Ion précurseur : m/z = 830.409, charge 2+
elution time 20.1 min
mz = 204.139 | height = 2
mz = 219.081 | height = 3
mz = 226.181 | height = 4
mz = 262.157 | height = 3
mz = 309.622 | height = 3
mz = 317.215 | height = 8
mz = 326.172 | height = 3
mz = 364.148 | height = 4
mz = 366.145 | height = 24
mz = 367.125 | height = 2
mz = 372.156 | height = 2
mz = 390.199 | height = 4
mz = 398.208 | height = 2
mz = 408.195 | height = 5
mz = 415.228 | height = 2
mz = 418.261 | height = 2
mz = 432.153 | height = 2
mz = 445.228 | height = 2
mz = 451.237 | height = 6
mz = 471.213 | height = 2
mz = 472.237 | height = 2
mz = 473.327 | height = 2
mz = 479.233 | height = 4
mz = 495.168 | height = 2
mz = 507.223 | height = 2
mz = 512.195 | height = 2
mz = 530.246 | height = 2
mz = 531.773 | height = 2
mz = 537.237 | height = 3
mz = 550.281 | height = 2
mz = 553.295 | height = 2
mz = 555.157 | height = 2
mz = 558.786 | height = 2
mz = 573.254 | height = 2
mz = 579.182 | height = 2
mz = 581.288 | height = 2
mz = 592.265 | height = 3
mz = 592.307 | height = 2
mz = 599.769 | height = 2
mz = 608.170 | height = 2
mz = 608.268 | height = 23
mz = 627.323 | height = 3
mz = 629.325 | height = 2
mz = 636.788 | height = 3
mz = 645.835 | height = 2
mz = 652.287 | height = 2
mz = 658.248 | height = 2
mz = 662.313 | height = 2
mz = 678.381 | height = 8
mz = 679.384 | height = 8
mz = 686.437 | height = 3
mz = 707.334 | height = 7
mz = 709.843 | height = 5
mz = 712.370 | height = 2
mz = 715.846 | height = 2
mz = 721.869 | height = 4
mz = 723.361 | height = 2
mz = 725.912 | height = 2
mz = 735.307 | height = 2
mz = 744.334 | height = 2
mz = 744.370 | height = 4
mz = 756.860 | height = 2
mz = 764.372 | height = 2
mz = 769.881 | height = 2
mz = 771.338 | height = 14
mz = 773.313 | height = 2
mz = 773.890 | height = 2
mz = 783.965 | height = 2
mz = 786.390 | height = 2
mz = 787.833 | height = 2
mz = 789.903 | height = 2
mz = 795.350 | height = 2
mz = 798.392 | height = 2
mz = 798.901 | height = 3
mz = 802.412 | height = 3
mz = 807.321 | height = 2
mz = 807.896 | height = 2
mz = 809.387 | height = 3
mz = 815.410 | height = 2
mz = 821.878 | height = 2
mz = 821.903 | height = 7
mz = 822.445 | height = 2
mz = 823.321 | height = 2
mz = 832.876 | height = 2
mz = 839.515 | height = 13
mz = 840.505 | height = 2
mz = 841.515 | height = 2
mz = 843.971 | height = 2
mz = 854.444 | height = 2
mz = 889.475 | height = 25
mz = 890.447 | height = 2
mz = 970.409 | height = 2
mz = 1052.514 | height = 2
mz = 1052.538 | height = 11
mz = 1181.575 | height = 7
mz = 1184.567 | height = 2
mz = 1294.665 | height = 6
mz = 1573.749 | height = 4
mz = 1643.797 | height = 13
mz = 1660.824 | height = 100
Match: AM(+15.99)FLEYPNPYTLGK
Probability: 99%
Chemical formula: C78H114N16O22S; Calculated mass: 1658.8014 Da; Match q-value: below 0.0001; Species: Akkermansia muciniphila; Precursor neutral mass: 1658.803 Da
Annotated peaks: [(219.081, "b2"), (317.215, "y3"), (366.145, "b3"), (390.199, "int FLE"), (408.195, "int M(+15.99)FL"), (418.261, "y4"), (451.237, "a4"), (479.233, "b4"), (537.237, "int M(+15.99)FLE"), (608.268, "b5"), (678.381, "y6"), (707.334, "b6-CH4SO"), (712.370, "y12-H2O(2+)"), (771.338, "b6"), (786.390, "y13-NH3(2+)"), (821.903, "p-NH3(2+)"), (889.475, "y8"), (1052.538, "y9"), (1181.575, "y10"), (1294.665, "y11")]

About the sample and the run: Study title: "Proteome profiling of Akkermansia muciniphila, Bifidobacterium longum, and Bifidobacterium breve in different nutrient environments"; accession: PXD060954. Sample from Akkermansia muciniphila ATCC BAA-835. Cell pellets lysed in 8 M urea, reduced, FASP alkylation and trypsin digestion, C18 ZipTip desalting; nanoElute C18 (25 cm Aurora) separation on a timsTOF Pro in positive DDA-PASEF mode; spectral counting (NSAF) quantification. Sample details: strain: ATCC BAA-835; treatment: monoculture; medium: BHI base medium; material: cell pellet; time: 24 h. Protein cleavage by trypsin. Recorded on timsTOF Pro.